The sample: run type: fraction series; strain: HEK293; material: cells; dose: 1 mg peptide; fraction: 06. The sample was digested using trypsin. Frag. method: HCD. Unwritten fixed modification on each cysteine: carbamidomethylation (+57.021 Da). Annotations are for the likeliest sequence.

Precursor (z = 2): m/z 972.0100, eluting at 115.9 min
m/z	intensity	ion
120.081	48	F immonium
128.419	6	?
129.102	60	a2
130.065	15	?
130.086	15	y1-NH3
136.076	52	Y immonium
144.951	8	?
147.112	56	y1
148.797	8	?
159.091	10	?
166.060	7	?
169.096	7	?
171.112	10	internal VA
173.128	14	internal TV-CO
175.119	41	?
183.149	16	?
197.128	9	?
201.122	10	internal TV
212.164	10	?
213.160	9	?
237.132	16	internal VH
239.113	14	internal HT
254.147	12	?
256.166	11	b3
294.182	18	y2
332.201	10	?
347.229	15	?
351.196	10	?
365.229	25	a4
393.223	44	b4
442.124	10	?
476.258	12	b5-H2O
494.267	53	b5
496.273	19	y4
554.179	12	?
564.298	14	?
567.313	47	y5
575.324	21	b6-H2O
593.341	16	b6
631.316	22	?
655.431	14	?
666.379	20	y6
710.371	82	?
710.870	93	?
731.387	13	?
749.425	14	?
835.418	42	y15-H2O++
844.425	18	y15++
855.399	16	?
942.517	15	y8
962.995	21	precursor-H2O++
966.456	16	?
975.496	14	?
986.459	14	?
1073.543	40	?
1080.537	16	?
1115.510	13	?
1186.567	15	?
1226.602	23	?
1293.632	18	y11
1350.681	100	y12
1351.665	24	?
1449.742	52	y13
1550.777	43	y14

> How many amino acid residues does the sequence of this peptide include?
18 residues long.

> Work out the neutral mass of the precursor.
1942.005 Da, where the mass equals 2 times (m/z − 1.00728).

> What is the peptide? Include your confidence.
* GVVHTVGGYMLYVATTFK | 99%

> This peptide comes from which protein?
Acetyl-coenzyme A synthetase, cytoplasmic (ACSS2, Q9NR19), residues 325 to 342.